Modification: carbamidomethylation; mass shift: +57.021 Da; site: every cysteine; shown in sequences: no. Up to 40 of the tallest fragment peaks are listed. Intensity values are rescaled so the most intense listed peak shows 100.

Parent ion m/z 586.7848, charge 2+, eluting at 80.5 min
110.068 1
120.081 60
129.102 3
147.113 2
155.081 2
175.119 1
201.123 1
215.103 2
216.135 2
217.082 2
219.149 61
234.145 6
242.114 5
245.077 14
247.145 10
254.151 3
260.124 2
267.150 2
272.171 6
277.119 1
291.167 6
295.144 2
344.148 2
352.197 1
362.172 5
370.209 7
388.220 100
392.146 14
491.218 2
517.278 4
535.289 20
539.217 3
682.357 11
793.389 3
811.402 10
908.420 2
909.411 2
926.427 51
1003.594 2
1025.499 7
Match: FVDEFFPGSK [99%]
Modified residues: none; Chemical formula: C57H77N11O16; Calculated mass: 1171.5550 Da; Precursor mass error: +0.1 ppm; Intensity explained: 95%; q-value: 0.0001; Precursor neutral mass: 1171.555 Da
Matched peaks:
110.068 1 ?
120.081 60 Imm-F
129.102 3 y1-H2O
147.113 2 y1
155.081 2 PG internal
175.119 1 ?
201.123 1 ?
215.103 2 VD internal
216.135 2 y2-H2O
217.082 2 DE-CO internal
219.149 61 a2
234.145 6 y2
242.114 5 PGS internal
245.077 14 DE internal
247.145 10 b2
254.151 3 ?
260.124 2 ?
267.150 2 FF-CO internal
272.171 6 ?
277.119 1 EF internal
291.167 6 y3
295.144 2 FF internal
344.148 2 VDE internal
352.197 1 ?
362.172 5 b3
370.209 7 y4-H2O
388.220 100 y4
392.146 14 DEF internal
491.218 2 b4
517.278 4 y5-H2O
535.289 20 y5
539.217 3 DEFF internal
682.357 11 y6
793.389 3 y7-H2O
811.402 10 y7
908.420 2 y8-H2O
909.411 2 ?
926.427 51 y8
1003.594 2 ?
1025.499 7 y9

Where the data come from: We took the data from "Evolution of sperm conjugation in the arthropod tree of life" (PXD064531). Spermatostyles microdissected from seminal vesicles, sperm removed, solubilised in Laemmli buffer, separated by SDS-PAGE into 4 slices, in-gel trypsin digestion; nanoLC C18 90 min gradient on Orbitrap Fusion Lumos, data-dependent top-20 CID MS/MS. Sample details: organism: Cuerna striata; material: spermatostyles (pooled from several males); extract: SDS-PAGE gel slice, in-gel tryptic digest; fraction: gel slice 3. Digestion enzyme: trypsin. The measurements were made on Orbitrap Fusion Lumos.